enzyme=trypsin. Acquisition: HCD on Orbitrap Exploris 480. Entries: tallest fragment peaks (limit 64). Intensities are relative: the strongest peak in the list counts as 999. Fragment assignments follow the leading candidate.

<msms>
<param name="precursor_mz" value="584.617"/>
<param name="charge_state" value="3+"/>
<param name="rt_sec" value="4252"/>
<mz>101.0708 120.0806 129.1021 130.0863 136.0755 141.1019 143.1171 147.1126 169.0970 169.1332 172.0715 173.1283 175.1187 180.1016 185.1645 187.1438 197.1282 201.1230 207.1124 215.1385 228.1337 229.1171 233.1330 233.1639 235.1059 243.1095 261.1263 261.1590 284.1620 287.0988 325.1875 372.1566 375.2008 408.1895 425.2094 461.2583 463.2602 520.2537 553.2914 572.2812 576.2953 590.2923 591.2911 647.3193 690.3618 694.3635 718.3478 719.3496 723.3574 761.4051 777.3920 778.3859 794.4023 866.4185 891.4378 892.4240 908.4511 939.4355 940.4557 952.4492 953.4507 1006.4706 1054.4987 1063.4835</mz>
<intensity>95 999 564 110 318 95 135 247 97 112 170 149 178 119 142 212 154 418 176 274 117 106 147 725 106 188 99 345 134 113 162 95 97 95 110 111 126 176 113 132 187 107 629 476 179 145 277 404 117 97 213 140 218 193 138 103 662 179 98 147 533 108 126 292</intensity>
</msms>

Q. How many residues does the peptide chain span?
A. Peptide length = 18 residues.

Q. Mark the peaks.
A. 147.1126 y1 +K, 261.1590 y2 +N, 520.2537 y4 +C(+57.02)V, 591.2911 y5 +A, 690.3618 y6 +V, 777.3920 y7 +S, 892.4240 y8 +D, 1006.4706 y10 +GG, 1063.4835 y11 +G, 172.0715 b2 +NG, 243.1095 b3 +A, 590.2923 b6 +FSL, 129.1021 y1-H2O, 130.0863 y1-NH3, 572.2812 b6-H2O, 287.0988 int. GGGD, 120.0806 imm. F

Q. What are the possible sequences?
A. NGAFSLVGGGDSVAC(+57.02)VNK (prob. 99%)